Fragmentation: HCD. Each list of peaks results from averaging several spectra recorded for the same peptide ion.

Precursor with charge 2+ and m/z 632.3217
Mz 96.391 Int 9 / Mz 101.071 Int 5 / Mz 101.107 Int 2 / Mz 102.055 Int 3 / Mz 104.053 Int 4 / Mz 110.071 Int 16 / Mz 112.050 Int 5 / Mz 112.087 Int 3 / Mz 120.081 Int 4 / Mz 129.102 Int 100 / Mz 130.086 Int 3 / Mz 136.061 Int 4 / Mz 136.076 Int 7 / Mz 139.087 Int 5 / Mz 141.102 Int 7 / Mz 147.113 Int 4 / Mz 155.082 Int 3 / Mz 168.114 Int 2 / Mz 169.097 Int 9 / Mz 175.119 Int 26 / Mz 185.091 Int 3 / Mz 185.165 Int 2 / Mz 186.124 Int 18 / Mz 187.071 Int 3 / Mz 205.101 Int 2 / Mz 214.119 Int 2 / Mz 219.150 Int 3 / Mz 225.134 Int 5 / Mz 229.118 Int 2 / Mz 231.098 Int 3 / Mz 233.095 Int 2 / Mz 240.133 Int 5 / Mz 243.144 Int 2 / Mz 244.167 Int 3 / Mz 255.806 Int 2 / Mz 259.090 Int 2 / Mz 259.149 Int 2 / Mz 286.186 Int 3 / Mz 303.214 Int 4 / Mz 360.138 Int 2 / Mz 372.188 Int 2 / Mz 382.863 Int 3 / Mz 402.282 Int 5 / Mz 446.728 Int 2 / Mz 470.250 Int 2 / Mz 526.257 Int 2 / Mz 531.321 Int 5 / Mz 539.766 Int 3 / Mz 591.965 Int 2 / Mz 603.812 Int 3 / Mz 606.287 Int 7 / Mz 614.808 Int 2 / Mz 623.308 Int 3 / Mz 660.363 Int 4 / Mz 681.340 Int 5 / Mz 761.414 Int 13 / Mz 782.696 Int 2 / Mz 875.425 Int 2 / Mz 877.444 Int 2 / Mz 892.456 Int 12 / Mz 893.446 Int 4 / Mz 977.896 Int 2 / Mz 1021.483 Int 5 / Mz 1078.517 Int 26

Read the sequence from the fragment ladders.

The precursor has m/z 632.3217 and charge 2+, which gives a neutral mass of 1262.629 Da.

Here is the y series, read from the C-terminus and starting from water plus a proton (19.018):
y1 175.119: +156.101 = R
y2 303.214: +128.095 = K
y3 402.282: +99.068 = V
y4 531.321: +129.039 = E
y5 660.363: +129.042 = E
y6 761.414: +101.051 = T
y7 892.456: +131.042 = M
y8 1021.483: +129.027 = E
y9 1078.517: +57.034 = G
What remains between the final y ion and the whole peptide (MH+)? 185.12 = possibly G + K

Reading from the N-terminal end, the b series starts at a proton (1.007):
b2 186.124: +185.117 = possibly G + K
b3 243.144: +57.020 = G
b4 372.188: +129.044 = E

From these steps alone: <185.117>GEMTEEVKR.

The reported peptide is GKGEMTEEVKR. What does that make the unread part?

Gap 185.117 -> GK (185.116)
Peptide mass: 1262.629 Da (calculated).

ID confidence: secure
Labelled peaks:
* 1078.517 = y9
* 175.119 = y1
* 186.124 = b2
* 761.414 = y6
* 892.456 = y7
* 169.097 = b2-NH3
* 225.134 = b3-H2O
* 1021.483 = y8
* 402.282 = y3
* 531.321 = y4
* 660.363 = y5
* 104.053 = imm M
* 303.214 = y2
* 893.446 = y7 13C
* 112.087 = imm R-NH3
* 539.766 = y9++
* 102.055 = imm E
* 286.186 = y2-NH3
* 603.812 = y10++
* 623.308 = precursor-H2O++
* 875.425 = y7-NH3
* 360.138 = internal-TEE
* 168.114 = b2-H2O
* 446.728 = y7++
* 243.144 = b3
* 372.188 = b4
* 101.107 = imm K